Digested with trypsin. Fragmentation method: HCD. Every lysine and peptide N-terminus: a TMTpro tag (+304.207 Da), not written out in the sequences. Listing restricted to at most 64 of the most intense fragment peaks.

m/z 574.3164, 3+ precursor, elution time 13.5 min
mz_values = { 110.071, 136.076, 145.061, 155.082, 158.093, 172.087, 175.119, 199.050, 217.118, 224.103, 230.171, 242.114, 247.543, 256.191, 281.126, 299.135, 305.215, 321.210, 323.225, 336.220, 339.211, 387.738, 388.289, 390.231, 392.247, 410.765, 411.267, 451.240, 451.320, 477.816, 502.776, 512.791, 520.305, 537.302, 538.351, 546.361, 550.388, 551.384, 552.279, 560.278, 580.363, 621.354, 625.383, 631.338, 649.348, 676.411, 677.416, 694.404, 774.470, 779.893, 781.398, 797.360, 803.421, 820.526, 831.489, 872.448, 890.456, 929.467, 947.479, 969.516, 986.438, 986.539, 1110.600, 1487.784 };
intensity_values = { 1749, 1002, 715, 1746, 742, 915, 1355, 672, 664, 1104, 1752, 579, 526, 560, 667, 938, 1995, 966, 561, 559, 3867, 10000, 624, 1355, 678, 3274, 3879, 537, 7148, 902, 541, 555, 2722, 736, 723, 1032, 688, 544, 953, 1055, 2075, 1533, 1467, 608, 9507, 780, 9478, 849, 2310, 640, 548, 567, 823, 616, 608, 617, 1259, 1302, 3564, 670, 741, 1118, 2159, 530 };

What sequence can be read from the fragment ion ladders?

With a charge of 3+, the precursor at m/z 574.3164 amounts to 1719.927 Da as a neutral molecule.

In the y series, reading runs from the C-terminus and begins at water plus a proton (19.018):
y1 451.320: +432.302 = K(+304.21)
y2 580.363: +129.043 = E
y3 677.416: +97.053 = P
y4 774.470: +97.054 = P
y5 831.489: +57.019 = G
MH+ exceeds the last y ion by 889.45, corresponding to residues left unassigned

Stepping through the b ions from the N-terminus, beginning from a proton (1.007):
b1 392.247: +391.240 = S with the terminal +304.21
b2 520.305: +128.058 = Q
b3 649.348: +129.043 = E
b5 803.421: +154.073 = possibly G + P
b6 890.456: +87.035 = S
b7 947.479: +57.023 = G

Sequence with mass gaps: SQE[154.073 Da]SGPPEK.

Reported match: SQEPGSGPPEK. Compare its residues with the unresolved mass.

154.073 Da is PG, whose residues add up to 154.074.
Total: 1719.929 Da calculated, 1719.927 Da from the precursor.

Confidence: 0.99
Peak identities: 387.738 -> y4++ | 649.348 -> b3 | 677.416 -> y3 | 451.320 -> y1 | 339.211 -> y3++ | 947.479 -> b7 | 520.305 -> b2 | 774.470 -> y4 | 580.363 -> y2 | 305.215 -> tag ion | 155.082 -> internal PG | 621.354 -> a3 | 929.467 -> b7-H2O | 890.456 -> b6 | 224.103 -> internal PGS-H2O | 299.135 -> internal PGSG | 803.421 -> b5 | 145.061 -> internal GS | 392.247 -> b1 | 872.448 -> b6-H2O | 631.338 -> b3-H2O | 831.489 -> y5 | 242.114 -> internal PGS